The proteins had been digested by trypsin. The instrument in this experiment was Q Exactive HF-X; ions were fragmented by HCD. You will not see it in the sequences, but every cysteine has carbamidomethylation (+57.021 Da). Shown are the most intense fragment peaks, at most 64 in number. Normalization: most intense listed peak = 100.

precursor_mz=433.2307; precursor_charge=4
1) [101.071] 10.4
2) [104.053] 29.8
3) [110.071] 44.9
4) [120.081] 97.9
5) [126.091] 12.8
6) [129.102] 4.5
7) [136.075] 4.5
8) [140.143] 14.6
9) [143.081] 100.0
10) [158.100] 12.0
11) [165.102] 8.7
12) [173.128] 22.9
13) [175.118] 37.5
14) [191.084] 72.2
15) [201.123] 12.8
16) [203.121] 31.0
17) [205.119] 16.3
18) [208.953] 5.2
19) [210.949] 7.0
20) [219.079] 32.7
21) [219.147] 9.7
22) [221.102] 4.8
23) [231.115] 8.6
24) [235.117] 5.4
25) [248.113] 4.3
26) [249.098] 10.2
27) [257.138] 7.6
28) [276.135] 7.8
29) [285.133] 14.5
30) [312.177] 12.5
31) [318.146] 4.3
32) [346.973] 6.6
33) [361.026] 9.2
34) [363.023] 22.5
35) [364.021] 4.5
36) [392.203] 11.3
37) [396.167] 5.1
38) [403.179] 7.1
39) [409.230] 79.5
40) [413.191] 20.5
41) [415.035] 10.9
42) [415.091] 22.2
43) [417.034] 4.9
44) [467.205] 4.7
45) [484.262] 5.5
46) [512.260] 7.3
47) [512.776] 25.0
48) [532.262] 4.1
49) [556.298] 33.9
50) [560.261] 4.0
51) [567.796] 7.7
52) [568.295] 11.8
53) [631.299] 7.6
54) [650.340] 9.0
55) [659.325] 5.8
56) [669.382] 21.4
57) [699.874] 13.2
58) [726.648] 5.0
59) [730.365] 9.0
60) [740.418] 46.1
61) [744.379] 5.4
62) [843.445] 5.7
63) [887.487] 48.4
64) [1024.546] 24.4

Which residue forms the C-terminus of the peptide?
It is arginine (R).

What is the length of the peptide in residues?
The peptide has 14 residues.

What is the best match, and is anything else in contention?
ISMVFQHFALFPHR
Confidence: 0.99
Close rivals: -

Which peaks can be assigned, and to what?
imm. Q = 101.071, imm. M = 104.053, imm. H = 110.071, imm. F = 120.081, a2 = 173.128, y1 = 175.118, internal-SM-CO = 191.084, b2 = 201.123, internal-MV-CO = 203.121, y3^2 = 205.119, internal-SM = 219.079, internal-MV = 231.115, internal-PH = 235.117, internal-HF-CO = 257.138, internal-FQ = 276.135, internal-HF = 285.133, y2 = 312.177, internal-SMV = 318.146, y3-NH3 = 392.203, y3 = 409.230, internal-FQH = 413.191, internal-VFQH = 512.260, y8^2 = 512.776, y4 = 556.298, internal-FQHF = 560.261, y9-NH3^2 = 568.295, y10^2 = 650.340, y5 = 669.382, y11^2 = 699.874, y6 = 740.418, y7 = 887.487, y8 = 1024.546

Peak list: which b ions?
b2.

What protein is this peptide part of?
Glycine betaine transport ATP-binding protein (opuAA, Q9RJ80), residues 108 to 121.

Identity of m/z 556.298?
m/z 556.298 is identified as y4, representing the last 4 residues (FPHR), charge 1+.